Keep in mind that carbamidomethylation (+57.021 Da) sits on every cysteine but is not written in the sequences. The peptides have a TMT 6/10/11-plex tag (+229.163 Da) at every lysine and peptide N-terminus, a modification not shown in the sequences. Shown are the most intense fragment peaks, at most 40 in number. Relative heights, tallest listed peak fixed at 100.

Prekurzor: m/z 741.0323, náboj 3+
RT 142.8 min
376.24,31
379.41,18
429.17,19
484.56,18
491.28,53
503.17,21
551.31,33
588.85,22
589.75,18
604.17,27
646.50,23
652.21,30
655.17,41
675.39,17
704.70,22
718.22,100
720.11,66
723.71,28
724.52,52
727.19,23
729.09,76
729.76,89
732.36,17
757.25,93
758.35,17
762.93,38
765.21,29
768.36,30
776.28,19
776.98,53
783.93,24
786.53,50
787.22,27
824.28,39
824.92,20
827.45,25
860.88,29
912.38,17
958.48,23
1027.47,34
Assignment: ECFVFDPETVLTQQAAH (prob. 70%)
Observed mass: 2220.075 Da
Fragment assignments: 484.56: y9^2, 491.28: a2, 588.85: y11-H2O^2, 655.17: y6, 718.22: b10-H2O^2, 727.19: b10^2, 729.09: y13^2, 765.21: b4, 768.36: y7, 783.93: b11^2, 912.38: b5, 1027.47: b6

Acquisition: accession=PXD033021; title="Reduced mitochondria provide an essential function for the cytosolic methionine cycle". Species of origin: Paratrimastix pyriformis. Sample details: material: cells; tmt channels: differential centrifugation subcellular fractions (LOPIT). Proteolytic enzyme: trypsin. Instrument used: Orbitrap Fusion. Fragmentation used: CID. The fragment scans are low resolution (about ±0.5 m/z).